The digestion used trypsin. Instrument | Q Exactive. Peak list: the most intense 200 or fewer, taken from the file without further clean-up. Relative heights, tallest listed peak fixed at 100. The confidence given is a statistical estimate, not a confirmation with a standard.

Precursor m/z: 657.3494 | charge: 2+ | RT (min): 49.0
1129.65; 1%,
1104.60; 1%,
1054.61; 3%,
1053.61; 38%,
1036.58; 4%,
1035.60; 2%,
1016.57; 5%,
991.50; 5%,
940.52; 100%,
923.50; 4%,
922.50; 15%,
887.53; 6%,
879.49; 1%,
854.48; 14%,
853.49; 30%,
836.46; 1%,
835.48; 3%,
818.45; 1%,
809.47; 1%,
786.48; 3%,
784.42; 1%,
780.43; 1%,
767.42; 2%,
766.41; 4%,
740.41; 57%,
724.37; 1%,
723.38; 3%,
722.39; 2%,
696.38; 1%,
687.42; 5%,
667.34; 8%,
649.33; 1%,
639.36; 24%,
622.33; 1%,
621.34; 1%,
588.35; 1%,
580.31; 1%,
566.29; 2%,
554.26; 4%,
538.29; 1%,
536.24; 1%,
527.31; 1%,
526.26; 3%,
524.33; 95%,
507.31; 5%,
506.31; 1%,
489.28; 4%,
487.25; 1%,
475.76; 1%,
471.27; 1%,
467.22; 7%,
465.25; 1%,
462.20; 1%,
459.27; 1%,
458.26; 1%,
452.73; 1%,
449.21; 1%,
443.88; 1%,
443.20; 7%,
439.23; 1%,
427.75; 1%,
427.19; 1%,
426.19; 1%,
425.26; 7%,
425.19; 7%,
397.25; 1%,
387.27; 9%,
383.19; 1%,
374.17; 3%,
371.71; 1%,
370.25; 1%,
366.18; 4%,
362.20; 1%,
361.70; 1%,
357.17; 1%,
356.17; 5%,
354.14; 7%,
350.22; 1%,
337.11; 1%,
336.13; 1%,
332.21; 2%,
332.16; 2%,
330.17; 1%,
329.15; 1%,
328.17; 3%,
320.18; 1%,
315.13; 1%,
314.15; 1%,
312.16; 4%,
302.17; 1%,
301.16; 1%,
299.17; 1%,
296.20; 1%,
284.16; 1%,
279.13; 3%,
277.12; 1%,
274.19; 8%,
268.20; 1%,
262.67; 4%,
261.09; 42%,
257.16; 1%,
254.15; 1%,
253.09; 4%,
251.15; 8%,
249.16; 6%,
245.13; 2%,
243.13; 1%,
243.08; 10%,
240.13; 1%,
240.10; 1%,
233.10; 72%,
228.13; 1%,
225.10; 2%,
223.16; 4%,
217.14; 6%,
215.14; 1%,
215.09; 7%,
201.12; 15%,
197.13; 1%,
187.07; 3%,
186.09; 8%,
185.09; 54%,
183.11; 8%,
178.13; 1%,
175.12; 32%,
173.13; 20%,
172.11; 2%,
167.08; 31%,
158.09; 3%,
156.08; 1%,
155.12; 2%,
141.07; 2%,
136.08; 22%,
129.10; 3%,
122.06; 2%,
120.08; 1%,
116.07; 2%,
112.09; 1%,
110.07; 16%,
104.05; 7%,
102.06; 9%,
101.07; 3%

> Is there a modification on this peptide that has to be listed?
No, none.

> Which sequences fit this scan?
1. EMLSLTDHLVR (confidence 99%)

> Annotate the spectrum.
940.52 y8 | 524.33 y4 | 233.10 a2 | 740.41 y6 | 261.09 b2 | 1053.61 y9 | 175.12 y1 | 853.49 y7 | 639.36 y5 | 173.13 internal LS-CO | 110.07 immonium H | 201.12 internal LS | 243.08 b2-H2O | 387.27 y3 | 102.06 a1 | 251.15 internal HL | 183.11 internal LS-H2O | 274.19 y2 | 104.05 immonium M | 467.22 internal LTDH | 354.14 internal TDH | 443.20 b4-H2O | 217.14 internal ML-CO | 507.31 y4-NH3 | 356.17 b3-H2O | 312.16 internal LTD-H2O | 253.09 internal DH | 223.16 internal HL-CO | 1036.58 y9-NH3 | 366.18 internal DHL | 835.48 y7-H2O | 158.09 y1-NH3 | 1054.61 y9 M+1 | 723.38 y6-NH3 | 374.17 b3 | 225.10 internal DH-CO | 245.13 internal ML | 722.39 y6-H2O | 332.16 internal MLS | 1035.60 y9-H2O | 621.34 y5-H2O | 836.46 y7-NH3 | 330.17 internal LTD | 320.18 y5++ | 215.14 internal LT | 622.33 y5-NH3 | 527.31 y9++ | 197.13 internal LT-H2O | 257.16 y2-NH3 | 465.25 internal DHLV | 112.09 immonium R-NH3 | 370.25 y3-NH3 | 336.13 internal TDH-H2O | 302.17 internal SLT | 314.15 internal MLS-H2O | 361.70 y6-H2O++ | 350.22 internal HLV | 284.16 internal SLT-H2O | 357.17 b3-H2O M+1
Probable co-eluting peptide: ANIETVVVGVGTR (2+, m/z 657.87): 186.09 b2 | 299.17 b3 | 489.28 y5 | 588.35 y6 | 687.42 y7 | 786.48 y8 | 887.53 y9 | 1016.57 y10 | 1129.65 y11